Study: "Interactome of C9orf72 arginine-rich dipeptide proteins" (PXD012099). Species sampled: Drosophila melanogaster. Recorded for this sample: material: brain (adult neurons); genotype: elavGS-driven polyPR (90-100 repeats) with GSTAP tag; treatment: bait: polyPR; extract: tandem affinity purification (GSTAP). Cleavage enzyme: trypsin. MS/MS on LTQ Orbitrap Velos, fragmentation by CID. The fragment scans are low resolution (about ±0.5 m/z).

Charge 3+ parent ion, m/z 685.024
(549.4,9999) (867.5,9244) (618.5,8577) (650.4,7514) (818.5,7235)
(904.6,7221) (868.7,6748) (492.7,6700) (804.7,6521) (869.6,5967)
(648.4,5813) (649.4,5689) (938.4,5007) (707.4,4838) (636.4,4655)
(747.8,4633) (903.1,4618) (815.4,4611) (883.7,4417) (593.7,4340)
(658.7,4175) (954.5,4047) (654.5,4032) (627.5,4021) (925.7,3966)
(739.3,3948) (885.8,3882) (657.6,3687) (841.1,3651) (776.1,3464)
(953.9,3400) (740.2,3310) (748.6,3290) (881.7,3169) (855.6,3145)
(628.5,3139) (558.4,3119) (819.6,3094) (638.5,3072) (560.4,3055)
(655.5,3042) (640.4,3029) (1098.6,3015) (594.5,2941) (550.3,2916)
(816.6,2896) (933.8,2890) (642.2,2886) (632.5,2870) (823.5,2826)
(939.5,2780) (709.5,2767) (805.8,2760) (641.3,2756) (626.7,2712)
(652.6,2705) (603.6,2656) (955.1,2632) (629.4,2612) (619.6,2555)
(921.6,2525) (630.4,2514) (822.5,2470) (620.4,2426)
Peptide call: (cam)-LLAHPTQPSLAC(cam)AENFVK (confidence 45%); else LLAH(cam)PTQPSLAC(cam)AENFVK (confidence 25%)
Measured neutral mass: 2052.050 Da
Marked peaks for the leading candidate: 636.4 -> y5, 707.4 -> y6, 867.5 -> y7, 938.4 -> y8, 618.5 -> y11^2+, 885.8 -> y16^2+, 818.5 -> b7, 558.4 -> b10^2+, 709.5 -> b13^2+, 904.6 -> b16^2+, 819.6 -> b7 M+1, 939.5 -> y8 M+1